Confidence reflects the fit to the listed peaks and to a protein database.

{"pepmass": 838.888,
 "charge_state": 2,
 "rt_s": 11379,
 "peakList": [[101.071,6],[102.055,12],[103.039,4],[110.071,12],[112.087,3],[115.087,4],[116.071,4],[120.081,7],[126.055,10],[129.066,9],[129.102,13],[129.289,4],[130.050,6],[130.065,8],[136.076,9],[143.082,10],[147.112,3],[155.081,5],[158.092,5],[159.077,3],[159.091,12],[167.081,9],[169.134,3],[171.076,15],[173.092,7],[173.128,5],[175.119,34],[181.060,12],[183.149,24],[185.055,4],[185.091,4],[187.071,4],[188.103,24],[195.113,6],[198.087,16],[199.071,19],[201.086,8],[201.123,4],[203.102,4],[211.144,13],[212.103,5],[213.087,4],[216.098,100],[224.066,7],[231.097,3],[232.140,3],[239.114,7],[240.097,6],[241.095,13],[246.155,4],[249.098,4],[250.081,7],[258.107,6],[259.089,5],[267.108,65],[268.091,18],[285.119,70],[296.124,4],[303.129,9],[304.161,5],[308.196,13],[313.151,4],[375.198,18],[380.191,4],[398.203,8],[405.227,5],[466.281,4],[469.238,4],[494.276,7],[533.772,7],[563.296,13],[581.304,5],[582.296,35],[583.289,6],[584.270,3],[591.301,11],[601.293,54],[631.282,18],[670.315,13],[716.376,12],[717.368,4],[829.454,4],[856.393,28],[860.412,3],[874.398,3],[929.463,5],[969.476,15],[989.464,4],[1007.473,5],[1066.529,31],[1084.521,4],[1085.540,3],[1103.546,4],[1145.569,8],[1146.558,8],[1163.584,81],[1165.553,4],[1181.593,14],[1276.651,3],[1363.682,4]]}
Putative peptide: NTSLPPLWS[+79.9663]PEAER
P(correct): 99%
Elemental formula: C71H110N19O26P | Calculated mass: 1675.7607 Da | Share of listed intensity explained: 59% | Protein's organism: Homo sapiens | Observed mass: 1675.761 Da
Fragment annotation: b2 at 216.098; y10-H3PO4 at 1163.584; b3-H2O at 285.119; y5 at 601.293; y10-H3PO4 2+ at 582.296; y1 at 175.119; y9-H3PO4 at 1066.529; y7-H3PO4 at 856.393; internal-LP-CO at 183.149; a2 at 188.103; b2-NH3 at 199.071; y3 at 375.198; y10 2+ at 631.282; b2-H2O at 198.087; y8-H3PO4 at 969.476; internal-LP at 211.144; y6-H3PO4 at 670.315; internal-LPP at 308.196; imm E at 102.055; imm W at 159.091; b3 at 303.129; internal-EA at 201.086; b4-H2O at 398.203; y9-H3PO4 2+ at 533.772; internal-EA-CO at 173.092; internal-PPLW at 494.276; internal-PP at 195.113; y2 at 304.161; y1-NH3 at 158.092; internal-SL-CO at 173.128; internal-SL at 201.123; y5-NH3 at 584.270; imm R-NH3 at 112.087

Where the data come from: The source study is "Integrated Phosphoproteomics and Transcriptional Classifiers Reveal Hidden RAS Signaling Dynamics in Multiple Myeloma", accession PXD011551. Organism of origin: Homo sapiens. Sample details: health: multiple myeloma; strain: MM.1S; extract: phosphopeptide enrichment (Fe3+-IMAC). Proteins were proteolysed with trypsin. The instrument in this experiment was Q Exactive Plus; ions were fragmented by HCD.